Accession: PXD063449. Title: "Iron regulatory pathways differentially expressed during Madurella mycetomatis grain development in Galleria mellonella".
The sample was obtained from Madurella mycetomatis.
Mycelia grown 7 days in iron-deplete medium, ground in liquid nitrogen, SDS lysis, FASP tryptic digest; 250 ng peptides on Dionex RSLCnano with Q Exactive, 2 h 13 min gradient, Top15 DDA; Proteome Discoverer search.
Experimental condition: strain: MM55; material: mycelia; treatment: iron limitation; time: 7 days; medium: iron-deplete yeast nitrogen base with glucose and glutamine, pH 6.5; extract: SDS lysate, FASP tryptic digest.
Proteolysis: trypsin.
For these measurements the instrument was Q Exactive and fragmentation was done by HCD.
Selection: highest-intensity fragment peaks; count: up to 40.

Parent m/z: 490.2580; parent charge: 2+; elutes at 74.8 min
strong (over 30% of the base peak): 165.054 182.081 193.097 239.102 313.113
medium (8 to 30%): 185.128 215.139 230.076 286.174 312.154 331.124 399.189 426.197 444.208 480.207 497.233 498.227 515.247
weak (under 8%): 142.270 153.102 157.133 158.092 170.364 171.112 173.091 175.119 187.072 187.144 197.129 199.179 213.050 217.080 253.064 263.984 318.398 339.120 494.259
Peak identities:
y1 182.081
y2 239.102
b2 230.076
b3 331.124
b4 444.208
b5 515.247
b2-NH3 213.050
b3-H2O 313.113
b4-H2O 426.197
b5-H2O 497.233
LA-CO internal 157.133
IG internal 171.112
LA internal 185.128
TL-CO internal 187.144
TL-H2O internal 197.129
TL internal 215.139
DT internal 217.080
TLA internal 286.174
Peptide: NDTLALIGY - 0.99
Molecular formula: C44H70N10O15
Calculated monoisotopic mass: 978.5022 Da
Precursor error: -0.8 ppm
Share of listed intensity explained: 62%
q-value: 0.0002
Species: Madurella mycetomatis
Observed mass: 978.501 Da